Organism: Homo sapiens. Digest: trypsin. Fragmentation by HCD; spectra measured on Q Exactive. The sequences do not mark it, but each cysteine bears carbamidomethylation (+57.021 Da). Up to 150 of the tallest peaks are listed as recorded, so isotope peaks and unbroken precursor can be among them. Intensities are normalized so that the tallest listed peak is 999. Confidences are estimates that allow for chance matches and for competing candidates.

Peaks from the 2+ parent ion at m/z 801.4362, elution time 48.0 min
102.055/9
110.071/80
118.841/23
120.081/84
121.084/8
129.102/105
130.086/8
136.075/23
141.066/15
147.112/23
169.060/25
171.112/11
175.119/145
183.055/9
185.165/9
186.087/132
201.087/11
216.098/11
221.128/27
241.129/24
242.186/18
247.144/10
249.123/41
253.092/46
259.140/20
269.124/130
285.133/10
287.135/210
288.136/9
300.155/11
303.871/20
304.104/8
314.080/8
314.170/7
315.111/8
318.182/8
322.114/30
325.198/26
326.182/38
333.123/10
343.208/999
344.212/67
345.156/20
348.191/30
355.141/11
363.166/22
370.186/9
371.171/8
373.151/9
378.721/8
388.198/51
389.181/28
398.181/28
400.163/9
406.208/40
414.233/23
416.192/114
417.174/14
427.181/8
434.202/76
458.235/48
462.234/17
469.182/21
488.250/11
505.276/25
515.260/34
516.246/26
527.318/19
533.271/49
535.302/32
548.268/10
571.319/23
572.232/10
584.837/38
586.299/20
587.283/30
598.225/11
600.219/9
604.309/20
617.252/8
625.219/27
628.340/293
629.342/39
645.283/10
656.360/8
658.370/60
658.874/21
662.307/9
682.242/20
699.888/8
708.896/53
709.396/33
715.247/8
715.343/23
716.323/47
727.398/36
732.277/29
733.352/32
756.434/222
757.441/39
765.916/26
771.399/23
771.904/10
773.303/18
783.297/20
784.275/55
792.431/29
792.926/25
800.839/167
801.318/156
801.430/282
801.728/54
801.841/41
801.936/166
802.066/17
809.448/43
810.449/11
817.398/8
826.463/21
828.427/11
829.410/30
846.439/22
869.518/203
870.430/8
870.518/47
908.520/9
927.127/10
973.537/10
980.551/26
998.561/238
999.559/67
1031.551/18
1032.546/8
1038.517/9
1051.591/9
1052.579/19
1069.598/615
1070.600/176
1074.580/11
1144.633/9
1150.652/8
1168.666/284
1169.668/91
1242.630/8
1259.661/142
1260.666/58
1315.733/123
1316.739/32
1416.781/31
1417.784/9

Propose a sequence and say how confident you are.
ANTFVAELKGLDPAR, probability 0.99

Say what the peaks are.
102.055 -> Imm-E; 120.081 -> Imm-F; 121.084 -> Imm-F 13C; 169.060 -> b2-NH3+; 171.112 -> int. VA; 175.119 -> y1+; 186.087 -> b2+; 201.087 -> int. AE; 216.098 -> int. NT; 221.128 -> int. TF-CO; 242.186 -> int. LK; 247.144 -> int. FV; 249.123 -> int. TF; 259.140 -> a3+; 269.124 -> b3-H2O+; 287.135 -> b3+; 288.136 -> b3+ 13C; 300.155 -> int. VAE; 314.170 -> int. AEL; 318.182 -> int. FVA; 325.198 -> y3-H2O+; 326.182 -> y3-NH3+; 343.208 -> y3+; 344.212 -> y3+ 13C; 345.156 -> int. NTF-H2O; 348.191 -> int. TFV; 363.166 -> int. NTF; 378.721 -> y7++; 406.208 -> a4+; 414.233 -> int. KGLD; 416.192 -> b4-H2O+; 417.174 -> b4-NH3+; 434.202 -> b4+; 458.235 -> y4+; 462.234 -> int. NTFV; 505.276 -> a5+; 515.260 -> b5-H2O+; 516.246 -> b5-NH3+; 533.271 -> b5+; 535.302 -> y10++; 571.319 -> y5+; 584.837 -> y11++; 586.299 -> b6-H2O+; 587.283 -> b6-NH3+; 604.309 -> b6+; 628.340 -> y6+; 629.342 -> y6+ 13C; 658.370 -> y12++; 658.874 -> y12++ 13C; 699.888 -> y13-H2O++; 708.896 -> y13++; 709.396 -> y13++ 13C; 715.343 -> b7-H2O+; 716.323 -> b7-NH3+; 733.352 -> b7+; 756.434 -> y7+; 757.441 -> y7+ 13C; 765.916 -> y14++; 792.431 -> prec-H2O++; 792.926 -> prec-H2O++ 13C; 801.430 -> prec++; 801.936 -> prec++ 13C; 828.427 -> b8-H2O+; 829.410 -> b8-NH3+; 846.439 -> b8+; 869.518 -> y8+; 870.518 -> y8+ 13C; 980.551 -> y9-H2O+; 998.561 -> y9+; 999.559 -> y9+ 13C; 1031.551 -> b10+; 1032.546 -> b10+ 13C; 1051.591 -> y10-H2O+; 1052.579 -> y10-NH3+; 1069.598 -> y10+; 1070.600 -> y10+ 13C; 1144.633 -> b11+; 1150.652 -> y11-H2O+; 1168.666 -> y11+; 1169.668 -> y11+ 13C; 1242.630 -> b12-NH3+; 1259.661 -> b12+; 1260.666 -> b12+ 13C; 1315.733 -> y12+; 1316.739 -> y12+ 13C; 1416.781 -> y13+; 1417.784 -> y13+ 13C

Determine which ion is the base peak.
The ion observed at m/z 343.208 is y3+. It represents the last 3 residues (PAR), charge 1+.